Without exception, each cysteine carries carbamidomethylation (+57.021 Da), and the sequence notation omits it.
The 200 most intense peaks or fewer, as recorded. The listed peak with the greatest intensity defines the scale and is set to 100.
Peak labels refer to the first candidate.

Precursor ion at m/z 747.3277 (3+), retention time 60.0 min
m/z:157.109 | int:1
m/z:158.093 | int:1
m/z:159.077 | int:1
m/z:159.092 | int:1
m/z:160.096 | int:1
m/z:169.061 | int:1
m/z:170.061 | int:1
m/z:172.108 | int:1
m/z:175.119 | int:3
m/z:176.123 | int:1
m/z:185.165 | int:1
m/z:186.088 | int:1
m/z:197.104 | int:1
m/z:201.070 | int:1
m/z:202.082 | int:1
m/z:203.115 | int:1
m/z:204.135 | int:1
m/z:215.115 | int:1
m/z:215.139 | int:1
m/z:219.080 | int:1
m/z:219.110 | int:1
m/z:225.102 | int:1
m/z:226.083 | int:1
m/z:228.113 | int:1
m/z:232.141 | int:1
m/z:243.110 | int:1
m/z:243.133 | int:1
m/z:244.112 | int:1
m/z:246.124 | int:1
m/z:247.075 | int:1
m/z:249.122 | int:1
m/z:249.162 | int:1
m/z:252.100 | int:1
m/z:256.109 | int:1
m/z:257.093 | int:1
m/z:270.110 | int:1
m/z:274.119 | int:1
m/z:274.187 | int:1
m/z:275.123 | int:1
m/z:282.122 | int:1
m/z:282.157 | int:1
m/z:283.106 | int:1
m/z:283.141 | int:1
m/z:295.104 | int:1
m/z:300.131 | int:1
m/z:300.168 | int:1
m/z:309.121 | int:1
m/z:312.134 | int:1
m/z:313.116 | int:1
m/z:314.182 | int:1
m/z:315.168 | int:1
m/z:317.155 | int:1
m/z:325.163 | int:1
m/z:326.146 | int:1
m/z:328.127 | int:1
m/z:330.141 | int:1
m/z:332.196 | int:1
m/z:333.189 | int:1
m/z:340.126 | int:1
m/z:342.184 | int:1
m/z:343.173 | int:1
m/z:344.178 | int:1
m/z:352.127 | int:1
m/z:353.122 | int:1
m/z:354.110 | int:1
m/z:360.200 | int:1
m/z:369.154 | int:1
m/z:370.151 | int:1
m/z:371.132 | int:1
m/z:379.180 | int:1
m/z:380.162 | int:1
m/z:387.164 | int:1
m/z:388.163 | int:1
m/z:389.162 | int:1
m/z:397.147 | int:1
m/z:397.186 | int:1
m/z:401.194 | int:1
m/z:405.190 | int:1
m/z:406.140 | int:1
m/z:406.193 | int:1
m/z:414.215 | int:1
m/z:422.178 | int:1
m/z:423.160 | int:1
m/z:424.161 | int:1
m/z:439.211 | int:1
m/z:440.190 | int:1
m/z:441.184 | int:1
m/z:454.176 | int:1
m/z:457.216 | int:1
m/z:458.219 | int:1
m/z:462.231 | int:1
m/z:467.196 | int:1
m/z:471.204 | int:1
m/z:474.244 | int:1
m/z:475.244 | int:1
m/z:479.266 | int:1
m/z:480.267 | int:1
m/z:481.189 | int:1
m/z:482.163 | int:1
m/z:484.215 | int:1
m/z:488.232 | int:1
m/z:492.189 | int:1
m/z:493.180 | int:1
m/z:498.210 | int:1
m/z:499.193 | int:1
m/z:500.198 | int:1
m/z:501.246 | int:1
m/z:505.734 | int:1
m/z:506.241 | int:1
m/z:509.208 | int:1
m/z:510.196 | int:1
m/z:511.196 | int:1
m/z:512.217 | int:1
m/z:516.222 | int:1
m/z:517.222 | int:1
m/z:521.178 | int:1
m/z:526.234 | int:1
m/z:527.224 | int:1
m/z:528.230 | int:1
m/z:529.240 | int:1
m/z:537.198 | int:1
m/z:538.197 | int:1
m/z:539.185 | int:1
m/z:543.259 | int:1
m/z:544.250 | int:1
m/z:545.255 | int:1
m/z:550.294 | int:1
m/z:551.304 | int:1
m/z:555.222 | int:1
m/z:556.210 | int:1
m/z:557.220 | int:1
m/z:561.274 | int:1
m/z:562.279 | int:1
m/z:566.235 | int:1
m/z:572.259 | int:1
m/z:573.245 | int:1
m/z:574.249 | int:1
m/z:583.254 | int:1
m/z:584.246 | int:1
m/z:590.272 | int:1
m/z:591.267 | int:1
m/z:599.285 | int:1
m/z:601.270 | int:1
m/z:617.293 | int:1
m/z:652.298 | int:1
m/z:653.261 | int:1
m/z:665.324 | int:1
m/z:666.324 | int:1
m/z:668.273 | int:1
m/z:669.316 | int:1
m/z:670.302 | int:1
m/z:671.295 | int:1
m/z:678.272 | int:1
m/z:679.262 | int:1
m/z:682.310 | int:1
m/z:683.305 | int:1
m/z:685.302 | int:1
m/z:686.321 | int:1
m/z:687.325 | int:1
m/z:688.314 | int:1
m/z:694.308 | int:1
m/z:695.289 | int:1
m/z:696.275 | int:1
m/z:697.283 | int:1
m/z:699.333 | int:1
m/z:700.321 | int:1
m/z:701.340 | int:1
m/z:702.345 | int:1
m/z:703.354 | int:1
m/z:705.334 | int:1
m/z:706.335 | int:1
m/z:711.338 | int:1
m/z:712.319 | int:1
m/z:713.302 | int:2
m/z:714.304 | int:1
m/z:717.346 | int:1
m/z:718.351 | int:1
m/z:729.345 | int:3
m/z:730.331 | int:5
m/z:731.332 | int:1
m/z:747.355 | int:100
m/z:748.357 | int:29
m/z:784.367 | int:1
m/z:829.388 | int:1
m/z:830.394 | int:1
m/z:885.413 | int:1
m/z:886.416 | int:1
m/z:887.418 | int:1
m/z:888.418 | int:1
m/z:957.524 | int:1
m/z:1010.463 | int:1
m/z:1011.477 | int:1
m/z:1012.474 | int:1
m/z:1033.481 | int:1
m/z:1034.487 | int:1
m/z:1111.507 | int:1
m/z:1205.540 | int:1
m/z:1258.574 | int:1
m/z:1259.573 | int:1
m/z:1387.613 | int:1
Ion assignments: 175.12 (y1), 333.19 (y3), 462.23 (y4), 599.29 (y5), 784.37 (y7), 1010.46 (y9), 505.73 (y9++), 1111.51 (y10), 1258.57 (y11), 1387.61 (y12), 694.31 (y12++), 247.08 (b2), 157.11 (y1-H2O), 158.09 (y1-NH3), 685.30 (y12-H2O++), 219.08 (a2), 176.12 (y1 isotope), 506.24 (y9++ isotope), 1259.57 (y11 isotope)
Rank 1: MDNDTYIEFTPENAHESAR
Assignment confidence: 90%
Calculated monoisotopic mass: 2238.9488 Da; Precursor mass error: +5.6 ppm; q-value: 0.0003; Neutral mass: 2238.961 Da; Order not shown by the fragments: M1-D2, N3-I7, P11-E12, N13-A14, S17-A18

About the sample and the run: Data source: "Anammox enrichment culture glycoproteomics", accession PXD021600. The study covers Candidatus Kuenenia stuttgartensis and Candidatus Brocadia sapporoensis. Sample details: material: enrichment culture biomass. Proteins were cut into peptides with trypsin. Measured on Q Exactive (HCD).